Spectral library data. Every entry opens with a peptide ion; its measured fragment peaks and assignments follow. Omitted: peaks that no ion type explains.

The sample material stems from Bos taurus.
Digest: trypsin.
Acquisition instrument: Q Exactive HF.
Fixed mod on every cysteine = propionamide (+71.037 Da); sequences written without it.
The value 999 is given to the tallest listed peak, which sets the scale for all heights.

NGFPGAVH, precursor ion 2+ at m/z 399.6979
70.066 426 P immonium
72.081 463 V immonium
87.055 143 a1+
110.071 176 H immonium
120.081 999 F immonium
144.076 144 a2+
155.081 73 internal PG
156.077 917 y1+
172.071 738 b2+
226.118 302 internal PGA
240.631 557 y5++
255.145 169 y2+
301.129 87 b3-H2O+
302.112 173 b3-NH3+
319.139 539 b3+
325.187 291 internal PGAV
383.201 139 y4+
480.255 750 y5+
Assignment confidence: firm